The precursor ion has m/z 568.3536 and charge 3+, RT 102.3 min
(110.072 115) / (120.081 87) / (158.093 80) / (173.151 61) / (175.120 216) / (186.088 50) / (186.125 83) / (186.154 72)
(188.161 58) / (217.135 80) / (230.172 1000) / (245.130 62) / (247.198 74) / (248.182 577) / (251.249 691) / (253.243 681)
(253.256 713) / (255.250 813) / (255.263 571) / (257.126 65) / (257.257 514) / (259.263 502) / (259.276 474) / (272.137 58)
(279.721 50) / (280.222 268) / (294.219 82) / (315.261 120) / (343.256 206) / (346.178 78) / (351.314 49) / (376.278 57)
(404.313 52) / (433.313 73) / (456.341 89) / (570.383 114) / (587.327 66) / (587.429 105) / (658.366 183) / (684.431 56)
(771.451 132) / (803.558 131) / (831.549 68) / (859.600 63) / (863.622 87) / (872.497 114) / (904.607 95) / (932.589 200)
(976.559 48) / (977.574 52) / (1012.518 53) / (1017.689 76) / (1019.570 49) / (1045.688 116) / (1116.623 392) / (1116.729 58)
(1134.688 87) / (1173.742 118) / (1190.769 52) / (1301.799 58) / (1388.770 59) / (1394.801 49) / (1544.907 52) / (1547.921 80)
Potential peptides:
* [TMT6plex]-K[TMT6plex]PFTIAGQLNR (secure)
Modified residues: a TMT 6/10/11-plex tag on the N-terminus and a TMT 6/10/11-plex tag on K1
Monoisotopic mass: 1702.0296 Da
Precursor error: +5.5 ppm
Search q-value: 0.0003
Order not shown by the fragments: L9-N10
What each peak is:
(110.072 115) ? / (120.081 87) imm F / (158.093 80) y1-NH3+ / (173.151 61) ? / (175.120 216) y1+ / (186.088 50) ? / (186.125 83) ? / (186.154 72) ?
(188.161 58) ? / (217.135 80) ? / (230.172 1000) whole tag / (245.130 62) ? / (247.198 74) ? / (248.182 577) ? / (251.249 691) ? / (253.243 681) ?
(253.256 713) ? / (255.250 813) ? / (255.263 571) ? / (257.126 65) ? / (257.257 514) ? / (259.263 502) ? / (259.276 474) ? / (272.137 58) y2-NH3+
(279.721 50) ? / (280.222 268) ? / (294.219 82) b1++ / (315.261 120) ? / (343.256 206) ? / (346.178 78) ? / (351.314 49) ? / (376.278 57) ?
(404.313 52) ? / (433.313 73) ? / (456.341 89) ? / (570.383 114) ? / (587.327 66) y5+ / (587.429 105) b1+ / (658.366 183) y6+ / (684.431 56) ?
(771.451 132) y7+ / (803.558 131) a3+ / (831.549 68) b3+ / (859.600 63) ? / (863.622 87) ? / (872.497 114) y8+ / (904.607 95) a4+ / (932.589 200) b4+
(976.559 48) ? / (977.574 52) ? / (1012.518 53) ? / (1017.689 76) a5+ / (1019.570 49) y9+ / (1045.688 116) b5+ / (1116.623 392) y10+ / (1116.729 58) b6+
(1134.688 87) ? / (1173.742 118) b7+ / (1190.769 52) ? / (1301.799 58) b8+ / (1388.770 59) ? / (1394.801 49) ? / (1544.907 52) ? / (1547.921 80) ?

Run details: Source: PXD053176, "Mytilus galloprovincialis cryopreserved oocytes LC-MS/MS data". The sample originates from Mytilus galloprovincialis. Sample details: material: oocytes; multiplexed conditions: seawater control, DMSO 1.5 M, ethylene glycol 1.5 M, each cryoprotectant with flash freezing or monitored slow freezing; fraction: 8. Peptides were generated by digestion with trypsin. Acquisition instrument: LTQ Orbitrap Elite.